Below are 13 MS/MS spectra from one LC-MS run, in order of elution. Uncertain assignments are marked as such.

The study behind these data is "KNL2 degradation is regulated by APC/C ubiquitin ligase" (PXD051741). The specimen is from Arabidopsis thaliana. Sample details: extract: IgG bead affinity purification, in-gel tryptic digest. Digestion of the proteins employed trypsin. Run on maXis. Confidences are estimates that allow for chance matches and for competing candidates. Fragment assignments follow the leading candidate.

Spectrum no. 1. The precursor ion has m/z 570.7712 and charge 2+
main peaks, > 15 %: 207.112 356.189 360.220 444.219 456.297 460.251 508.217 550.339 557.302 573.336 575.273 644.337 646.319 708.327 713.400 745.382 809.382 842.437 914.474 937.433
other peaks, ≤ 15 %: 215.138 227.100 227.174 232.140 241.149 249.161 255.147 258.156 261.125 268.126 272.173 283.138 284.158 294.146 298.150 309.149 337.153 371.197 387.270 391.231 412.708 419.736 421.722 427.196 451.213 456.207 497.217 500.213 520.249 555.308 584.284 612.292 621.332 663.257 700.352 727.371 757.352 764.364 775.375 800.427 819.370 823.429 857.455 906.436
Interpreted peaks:
| m/z | ion |
|---|---|
| 644.337 | y6-CH4SO |
| 745.382 | y7-CH4SO |
| 842.437 | y8-CH4SO |
| 444.219 | y4-CH4SO |
| 809.382 | y7 |
| 708.327 | y6 |
| 557.302 | y5-CH4SO |
| 508.217 | y4 |
| 207.112 | a2 |
| 906.436 | y8 |
| 258.156 | y2-CH4SO |
| 520.249 | b5 |
Best hit: SFPTSIGEM(ox)R
How sure: 0.80
Other contenders: something else (prob. 0.20)
Probably mixed in: QVGGSYYIVR (2+), giving y3 387.270, y5 713.400, y6 800.427, y7 857.455, y8 914.474

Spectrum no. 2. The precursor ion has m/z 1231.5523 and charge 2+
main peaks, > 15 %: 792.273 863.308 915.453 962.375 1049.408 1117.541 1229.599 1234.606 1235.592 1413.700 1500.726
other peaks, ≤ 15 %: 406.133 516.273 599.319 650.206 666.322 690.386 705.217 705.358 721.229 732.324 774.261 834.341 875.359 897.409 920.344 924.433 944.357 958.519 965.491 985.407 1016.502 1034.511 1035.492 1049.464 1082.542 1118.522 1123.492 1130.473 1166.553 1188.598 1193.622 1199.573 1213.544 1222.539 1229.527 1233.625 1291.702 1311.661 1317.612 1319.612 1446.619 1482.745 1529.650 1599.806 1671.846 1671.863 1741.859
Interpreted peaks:
| m/z | ion |
|---|---|
| 962.375 | b9 |
| 1500.726 | y17 |
| 863.308 | b8 |
| 915.453 | y11 |
| 792.273 | b7 |
| 1413.700 | y16 |
| 1049.408 | b10 |
| 1117.541 | y13 |
| 1599.806 | y18 |
| 1222.539 | precursor-H2O++ |
| 721.229 | b6 |
| 1188.598 | y14 |
| 650.206 | b5 |
| 1529.650 | b15-H2O |
| 774.261 | b7-H2O |
| 516.273 | y6 |
| 1446.619 | b14 |
| 1741.859 | y20 |
| 1016.502 | y12 |
| 1482.745 | y17-H2O |
| 599.319 | y7-H2O |
| 985.407 | b10-CH4SO |
| 944.357 | b9-H2O |
| 406.133 | b3 |
Best hit: (ac)-M(ox)ESDEAAAVSPQATTPSGGTGASGPK
How sure: 0.90
Other contenders: n/a

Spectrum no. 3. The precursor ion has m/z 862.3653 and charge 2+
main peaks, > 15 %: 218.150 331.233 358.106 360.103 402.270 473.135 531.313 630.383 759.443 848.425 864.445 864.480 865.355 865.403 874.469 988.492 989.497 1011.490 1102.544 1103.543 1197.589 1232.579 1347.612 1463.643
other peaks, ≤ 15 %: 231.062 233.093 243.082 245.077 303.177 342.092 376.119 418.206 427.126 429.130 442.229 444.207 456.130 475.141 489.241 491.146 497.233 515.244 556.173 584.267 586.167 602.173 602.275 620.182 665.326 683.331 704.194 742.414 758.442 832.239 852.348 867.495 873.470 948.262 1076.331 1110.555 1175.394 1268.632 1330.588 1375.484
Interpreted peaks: none
Best hit: unknown
Seems to contain ions of: EMDDENDDQVEALAK (2+), giving y2 218.150, y3 331.233, b3 376.119, y4 402.270, b4 491.146, y5 531.313, y6 630.383, y7 758.442, y8 873.470, y9 988.492, y10 1102.544

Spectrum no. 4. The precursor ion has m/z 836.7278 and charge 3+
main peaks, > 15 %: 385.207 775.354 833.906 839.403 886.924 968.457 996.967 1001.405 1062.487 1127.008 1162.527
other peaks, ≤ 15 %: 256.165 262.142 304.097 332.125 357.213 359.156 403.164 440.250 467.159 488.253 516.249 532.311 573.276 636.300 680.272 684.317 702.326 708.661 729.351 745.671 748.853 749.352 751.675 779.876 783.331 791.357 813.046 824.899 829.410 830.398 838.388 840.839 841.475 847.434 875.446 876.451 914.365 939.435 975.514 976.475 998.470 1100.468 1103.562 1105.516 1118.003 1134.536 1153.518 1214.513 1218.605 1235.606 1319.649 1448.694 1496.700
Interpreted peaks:
| m/z | ion |
|---|---|
| 996.967 | y18++ |
| 1062.487 | y19++ |
| 1162.527 | y21++ |
| 1127.008 | y20++ |
| 886.924 | y16++ |
| 385.207 | b4 |
| 775.354 | y21+++ |
| 968.457 | y17++ |
| 516.249 | b5 |
| 779.876 | y14++ |
| 573.276 | b6 |
| 357.213 | a4 |
| 256.165 | b3 |
| 1118.003 | y20-H2O++ |
| 829.410 | y15++ |
| 636.300 | y11++ |
| 1134.536 | y10 |
| 488.253 | a5 |
| 729.351 | y13++ |
| 1153.518 | y21-H2O++ |
| 751.675 | y20+++ |
| 332.125 | internal AEM |
| 813.046 | y22+++ |
| 262.142 | y2 |
| 467.159 | internal MGYD |
Best hit: ALAEMGYDVTSVHGNLTESDRDK
How sure: 0.99
Other contenders: n/a

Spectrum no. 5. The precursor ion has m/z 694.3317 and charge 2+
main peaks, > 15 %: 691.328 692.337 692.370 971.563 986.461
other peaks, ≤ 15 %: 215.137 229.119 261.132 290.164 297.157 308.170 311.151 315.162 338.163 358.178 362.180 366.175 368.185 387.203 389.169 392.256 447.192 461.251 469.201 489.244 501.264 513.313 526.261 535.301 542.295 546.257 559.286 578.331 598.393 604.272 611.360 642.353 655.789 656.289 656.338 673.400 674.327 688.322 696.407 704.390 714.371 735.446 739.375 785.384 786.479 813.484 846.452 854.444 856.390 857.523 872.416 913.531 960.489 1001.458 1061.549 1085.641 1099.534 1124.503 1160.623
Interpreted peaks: none
Best hit: no reliable match

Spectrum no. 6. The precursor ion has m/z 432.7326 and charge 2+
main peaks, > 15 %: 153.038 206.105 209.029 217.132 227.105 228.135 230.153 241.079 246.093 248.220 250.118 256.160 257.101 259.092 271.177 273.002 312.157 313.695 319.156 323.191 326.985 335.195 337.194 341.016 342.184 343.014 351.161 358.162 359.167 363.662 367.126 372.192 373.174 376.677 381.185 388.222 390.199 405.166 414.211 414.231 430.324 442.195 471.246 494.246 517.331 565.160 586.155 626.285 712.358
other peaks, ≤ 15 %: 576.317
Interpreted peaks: none
Best hit: no reliable match

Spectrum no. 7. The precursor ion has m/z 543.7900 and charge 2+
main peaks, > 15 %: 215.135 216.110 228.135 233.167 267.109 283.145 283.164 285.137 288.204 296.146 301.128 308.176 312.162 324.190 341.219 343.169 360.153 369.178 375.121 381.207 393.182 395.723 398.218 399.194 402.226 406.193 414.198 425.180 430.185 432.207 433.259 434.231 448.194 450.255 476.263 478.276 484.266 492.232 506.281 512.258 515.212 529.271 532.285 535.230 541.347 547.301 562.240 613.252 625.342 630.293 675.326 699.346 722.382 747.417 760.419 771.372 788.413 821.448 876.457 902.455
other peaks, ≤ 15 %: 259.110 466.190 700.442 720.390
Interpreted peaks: none
Best hit: unassigned

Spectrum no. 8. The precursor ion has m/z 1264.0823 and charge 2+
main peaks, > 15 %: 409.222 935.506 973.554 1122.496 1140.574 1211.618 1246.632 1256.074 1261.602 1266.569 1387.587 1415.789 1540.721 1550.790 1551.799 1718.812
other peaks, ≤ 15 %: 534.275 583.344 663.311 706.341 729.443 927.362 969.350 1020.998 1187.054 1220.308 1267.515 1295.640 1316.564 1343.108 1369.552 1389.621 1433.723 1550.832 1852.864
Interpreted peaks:
| m/z | ion |
|---|---|
| 1387.587 | b13 |
| 1140.574 | y10 |
| 1211.618 | y11 |
| 1316.564 | b12 |
| 663.311 | y5 |
| 534.275 | y4 |
Best hit: SSNQSPNQMNEVAPPPSVEEVMR
How sure: 0.60
Other contenders: something else (prob. 0.40)

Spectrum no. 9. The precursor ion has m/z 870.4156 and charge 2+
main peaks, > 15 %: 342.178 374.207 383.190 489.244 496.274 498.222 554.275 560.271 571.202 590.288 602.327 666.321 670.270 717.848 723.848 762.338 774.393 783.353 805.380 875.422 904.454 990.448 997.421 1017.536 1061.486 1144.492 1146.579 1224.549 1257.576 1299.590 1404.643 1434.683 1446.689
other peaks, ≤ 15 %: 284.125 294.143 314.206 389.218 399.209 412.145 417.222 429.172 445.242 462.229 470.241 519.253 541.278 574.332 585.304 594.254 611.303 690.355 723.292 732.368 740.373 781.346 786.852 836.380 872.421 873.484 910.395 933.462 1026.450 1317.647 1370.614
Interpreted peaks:
| m/z | ion |
|---|---|
| 783.353 | b16++ |
| 1146.579 | y11 |
| 1404.643 | y14 |
| 594.254 | b6 |
| 470.241 | y4 |
| 541.278 | y5 |
Best hit: TFSNSGGSSFARATHGR
How sure: 0.55
Other contenders: something else (prob. 0.45)

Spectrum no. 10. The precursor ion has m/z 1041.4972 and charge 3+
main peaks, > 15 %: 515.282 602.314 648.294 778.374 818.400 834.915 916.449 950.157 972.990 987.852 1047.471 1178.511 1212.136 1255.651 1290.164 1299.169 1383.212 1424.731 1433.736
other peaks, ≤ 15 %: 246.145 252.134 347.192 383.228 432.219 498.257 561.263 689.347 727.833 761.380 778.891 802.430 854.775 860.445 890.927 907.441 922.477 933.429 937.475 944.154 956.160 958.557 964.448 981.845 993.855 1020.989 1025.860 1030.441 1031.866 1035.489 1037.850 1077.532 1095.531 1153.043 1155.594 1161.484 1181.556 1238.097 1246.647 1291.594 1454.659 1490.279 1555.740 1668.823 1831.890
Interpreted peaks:
| m/z | ion |
|---|---|
| 916.449 | b16++ |
| 648.294 | y6 |
| 834.915 | b15++ |
| 778.374 | b14++ |
| 1047.471 | y10 |
| 972.990 | b17++ |
| 1178.511 | y11 |
| 818.400 | y8 |
| 1291.594 | y12 |
| 1035.489 | precursor-H2O+++ |
| 933.429 | y9 |
| 1238.097 | b22++ |
| 1181.556 | b21++ |
| 432.219 | y4 |
| 1454.659 | y13 |
| 561.263 | y5 |
| 1668.823 | b15 |
| 1161.484 | y11-NH3 |
| 1153.043 | b20++ |
| 761.380 | y7 |
| 1831.890 | b16 |
| 727.833 | y13++ |
| 1555.740 | b14 |
| 1095.531 | b19++ |
| 1030.441 | y10-NH3 |
| 907.441 | b16-H2O++ |
Best hit: AFASLINSQHDLEELYLMNDGISEDAAR
How sure: 0.90
Other contenders: n/a

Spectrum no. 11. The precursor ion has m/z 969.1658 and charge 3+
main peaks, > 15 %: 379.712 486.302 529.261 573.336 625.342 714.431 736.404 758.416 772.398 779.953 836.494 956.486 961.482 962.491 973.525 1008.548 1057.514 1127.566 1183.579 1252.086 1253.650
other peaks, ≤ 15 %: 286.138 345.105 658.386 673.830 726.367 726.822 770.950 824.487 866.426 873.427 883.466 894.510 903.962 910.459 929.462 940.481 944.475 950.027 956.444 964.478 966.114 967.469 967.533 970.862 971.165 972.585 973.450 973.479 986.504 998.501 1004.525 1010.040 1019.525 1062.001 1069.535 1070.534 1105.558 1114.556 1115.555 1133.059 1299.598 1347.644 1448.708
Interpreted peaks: none
Best hit: no confident match

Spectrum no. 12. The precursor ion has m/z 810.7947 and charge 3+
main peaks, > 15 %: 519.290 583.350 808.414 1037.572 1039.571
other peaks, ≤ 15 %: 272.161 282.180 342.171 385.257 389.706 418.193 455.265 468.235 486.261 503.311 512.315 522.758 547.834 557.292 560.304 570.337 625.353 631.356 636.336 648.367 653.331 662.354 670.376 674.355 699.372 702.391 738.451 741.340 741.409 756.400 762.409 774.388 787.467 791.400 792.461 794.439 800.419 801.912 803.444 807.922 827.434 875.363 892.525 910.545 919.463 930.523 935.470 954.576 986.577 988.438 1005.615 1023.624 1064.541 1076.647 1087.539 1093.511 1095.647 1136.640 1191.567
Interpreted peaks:
| m/z | ion |
|---|---|
| 1037.572 | y10 |
| 519.290 | y10++ |
| 827.434 | y8 |
| 756.400 | y7 |
| 1005.615 | b10-H2O |
| 1136.640 | y11 |
| 738.451 | b7 |
| 1023.624 | b10 |
| 455.265 | b4 |
| 385.257 | y3 |
| 282.180 | internal PLA |
| 892.525 | b9-H2O |
| 560.304 | y11-NH3++ |
| 910.545 | b9 |
| 1076.647 | b11-H2O |
| 699.372 | y6 |
| 930.523 | y19-NH3++ |
| 570.337 | y5 |
| 792.461 | b8-NH3 |
Best hit: LVNQVALATLAAEVPLAGENALPR
How sure: 0.90
Other contenders: n/a

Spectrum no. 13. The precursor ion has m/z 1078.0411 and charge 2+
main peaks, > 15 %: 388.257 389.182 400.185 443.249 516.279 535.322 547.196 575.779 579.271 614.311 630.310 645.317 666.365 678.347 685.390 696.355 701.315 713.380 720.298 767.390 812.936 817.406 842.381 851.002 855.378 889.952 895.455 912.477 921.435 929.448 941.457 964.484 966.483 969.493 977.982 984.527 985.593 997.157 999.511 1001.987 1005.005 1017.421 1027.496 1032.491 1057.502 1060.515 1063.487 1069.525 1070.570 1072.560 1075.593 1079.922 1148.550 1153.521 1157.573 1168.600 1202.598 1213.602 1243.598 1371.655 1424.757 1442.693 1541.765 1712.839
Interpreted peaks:
| m/z | ion |
|---|---|
| 713.380 | b7 |
| 977.982 | y17++ |
| 388.257 | y3 |
| 1057.502 | y8 |
| 1069.525 | precursor-NH3++ |
| 535.322 | y4 |
| 912.477 | b9 |
| 1442.693 | y12 |
| 696.355 | b7-NH3 |
| 1243.598 | y10 |
| 443.249 | b4 |
| 895.455 | b9-NH3 |
| 1371.655 | y11 |
| 999.511 | b10 |
| 767.390 | b8-NH3 |
| 666.365 | y5 |
| 614.311 | b6 |
| 1213.602 | b12 |
| 921.435 | y16++ |
| 685.390 | a7 |
| 1712.839 | y15 |
| 1541.765 | y13 |
Best hit: SILEGNVAQSVDEFMFLQK
How sure: 0.99
Other contenders: n/a